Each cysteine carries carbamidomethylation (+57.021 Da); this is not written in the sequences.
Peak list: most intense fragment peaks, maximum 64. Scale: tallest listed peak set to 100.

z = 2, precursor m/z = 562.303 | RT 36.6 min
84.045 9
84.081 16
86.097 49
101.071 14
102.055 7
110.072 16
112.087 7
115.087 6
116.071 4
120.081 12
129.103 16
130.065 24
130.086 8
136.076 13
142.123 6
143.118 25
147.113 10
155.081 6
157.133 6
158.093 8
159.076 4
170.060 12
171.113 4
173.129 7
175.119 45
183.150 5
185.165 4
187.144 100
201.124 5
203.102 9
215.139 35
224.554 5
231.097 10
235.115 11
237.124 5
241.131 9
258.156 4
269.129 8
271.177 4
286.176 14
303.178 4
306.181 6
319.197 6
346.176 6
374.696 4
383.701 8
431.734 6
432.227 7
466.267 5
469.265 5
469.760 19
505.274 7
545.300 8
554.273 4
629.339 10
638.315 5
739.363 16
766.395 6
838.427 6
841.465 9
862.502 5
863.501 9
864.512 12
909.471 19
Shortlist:
#1 TIAVTGDFTAK (prob. 99%)
Chemical formula: C50H82N12O17; Calculated monoisotopic mass: 1122.5921 Da; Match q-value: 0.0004; Protein match: ABC transporter permease (OGH68_14375, A0ABY6I8I8); Measured neutral mass: 1122.591 Da; Order not fixed by the main ion series: T1-I2, G6-D7, T9-A10
Peaks accounted for: Imm-K-NH3 84.081; Imm-L/I 86.097; Imm-F 120.081; y1-H2O 129.103; y1-NH3 130.086; y1 147.113; a2 187.144; y2-NH3 201.124; b2 215.139; b3 286.176; y3 319.197; y4 466.267; y6 638.315; y7 739.363; y8 838.427; y9 909.471

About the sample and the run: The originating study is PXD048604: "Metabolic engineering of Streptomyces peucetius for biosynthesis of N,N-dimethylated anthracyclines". The sample is from Streptomyces peucetius subsp. caesius. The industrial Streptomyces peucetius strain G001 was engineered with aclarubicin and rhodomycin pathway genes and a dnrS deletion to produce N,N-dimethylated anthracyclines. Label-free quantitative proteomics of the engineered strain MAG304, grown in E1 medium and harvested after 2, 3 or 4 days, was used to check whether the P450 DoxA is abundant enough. Protease used: trypsin. Tandem mass spectra were obtained on Q Exactive HF by means of HCD fragmentation.